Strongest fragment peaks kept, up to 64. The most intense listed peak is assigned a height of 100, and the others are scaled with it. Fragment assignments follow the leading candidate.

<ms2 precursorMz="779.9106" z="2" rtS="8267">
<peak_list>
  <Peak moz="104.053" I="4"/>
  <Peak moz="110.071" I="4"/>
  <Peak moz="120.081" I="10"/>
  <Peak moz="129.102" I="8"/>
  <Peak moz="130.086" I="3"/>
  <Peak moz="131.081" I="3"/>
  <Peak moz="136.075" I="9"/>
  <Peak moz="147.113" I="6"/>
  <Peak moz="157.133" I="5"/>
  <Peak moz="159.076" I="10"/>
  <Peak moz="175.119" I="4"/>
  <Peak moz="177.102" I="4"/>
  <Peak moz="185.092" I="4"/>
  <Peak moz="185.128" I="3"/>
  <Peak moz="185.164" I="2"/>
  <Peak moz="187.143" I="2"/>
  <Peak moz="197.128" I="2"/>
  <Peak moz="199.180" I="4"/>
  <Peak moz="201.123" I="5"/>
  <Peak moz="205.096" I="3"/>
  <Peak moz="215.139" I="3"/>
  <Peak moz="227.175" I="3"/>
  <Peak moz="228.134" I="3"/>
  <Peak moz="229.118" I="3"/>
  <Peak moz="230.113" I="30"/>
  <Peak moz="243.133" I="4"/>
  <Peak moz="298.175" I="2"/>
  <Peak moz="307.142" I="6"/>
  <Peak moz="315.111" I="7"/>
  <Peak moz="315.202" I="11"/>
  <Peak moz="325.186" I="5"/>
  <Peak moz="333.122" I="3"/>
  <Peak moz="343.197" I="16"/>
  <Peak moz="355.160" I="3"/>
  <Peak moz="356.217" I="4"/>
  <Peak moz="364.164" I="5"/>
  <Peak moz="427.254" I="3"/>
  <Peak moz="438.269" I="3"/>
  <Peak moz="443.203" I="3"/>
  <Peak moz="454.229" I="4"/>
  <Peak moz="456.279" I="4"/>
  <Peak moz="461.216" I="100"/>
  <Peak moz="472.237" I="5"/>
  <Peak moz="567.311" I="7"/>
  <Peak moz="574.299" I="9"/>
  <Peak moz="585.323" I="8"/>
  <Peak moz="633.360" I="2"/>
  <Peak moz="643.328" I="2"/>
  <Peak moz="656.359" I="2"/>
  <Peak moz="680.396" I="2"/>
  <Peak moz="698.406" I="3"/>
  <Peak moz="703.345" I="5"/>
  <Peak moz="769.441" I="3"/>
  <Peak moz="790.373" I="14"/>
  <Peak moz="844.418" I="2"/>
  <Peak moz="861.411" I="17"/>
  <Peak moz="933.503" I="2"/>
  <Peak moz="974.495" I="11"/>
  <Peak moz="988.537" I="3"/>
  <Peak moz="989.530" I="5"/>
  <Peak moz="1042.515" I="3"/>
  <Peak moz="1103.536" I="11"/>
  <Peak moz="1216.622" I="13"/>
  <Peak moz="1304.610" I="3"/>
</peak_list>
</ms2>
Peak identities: -
Leading candidate: none found

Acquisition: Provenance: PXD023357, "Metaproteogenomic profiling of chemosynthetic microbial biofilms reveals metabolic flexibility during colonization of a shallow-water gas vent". The sample: organism: microbial mat metagenome (Epsilon- and Gammaproteobacteria); material: filamentous microbial biofilm; setting: shallow-water marine gas vent, about 3 m depth; extract: total protein, Laemmli buffer and urea, in-gel trypsin digest; method: label-free nanoLC-MS/MS, C18, Q Exactive HF, data-dependent acquisition. Proteins were subjected to digestion with trypsin.